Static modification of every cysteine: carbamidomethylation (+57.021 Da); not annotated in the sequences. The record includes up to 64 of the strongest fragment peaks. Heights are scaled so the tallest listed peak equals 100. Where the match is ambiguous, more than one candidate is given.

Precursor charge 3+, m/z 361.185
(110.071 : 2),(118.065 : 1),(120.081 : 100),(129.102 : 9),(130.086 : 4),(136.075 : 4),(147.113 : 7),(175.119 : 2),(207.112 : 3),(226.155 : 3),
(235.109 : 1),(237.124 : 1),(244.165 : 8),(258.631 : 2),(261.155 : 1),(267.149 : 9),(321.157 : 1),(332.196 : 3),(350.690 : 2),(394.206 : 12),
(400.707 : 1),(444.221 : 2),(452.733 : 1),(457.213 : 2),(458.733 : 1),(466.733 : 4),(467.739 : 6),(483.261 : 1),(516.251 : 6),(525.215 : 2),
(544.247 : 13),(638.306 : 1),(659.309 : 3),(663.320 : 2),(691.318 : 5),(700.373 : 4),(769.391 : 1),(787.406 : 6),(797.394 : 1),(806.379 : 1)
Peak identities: 120.08 is imm F, 394.21 is y8^2, 129.10 is y1-H2O, 267.15 is a2, 244.17 is y2, 147.11 is y1, 787.41 is y8, 467.74 is y9^2, 130.09 is y1-NH3, 700.37 is y7, 226.16 is y2-H2O, 207.11 is int(FS-CO), 350.69 is y7^2, 235.11 is int(FS), 458.73 is y9-H2O^2, 769.39 is y8-H2O
Proposed sequence: FFSGDRGAPK (confidence 99%)
Elemental formula: C49H72N14O14
Explained intensity: 74%
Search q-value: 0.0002
From protein: Myelin basic protein (Mbp, P04370)
Location: 176-185
Protein's organism: Mus musculus
Precursor neutral mass: 1080.533 Da

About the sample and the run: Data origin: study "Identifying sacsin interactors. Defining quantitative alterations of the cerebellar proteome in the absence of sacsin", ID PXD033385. Species listed for the study: Homo sapiens and Mus musculus. The peptides result from digestion with trypsin. The spectra were recorded with HCD fragmentation.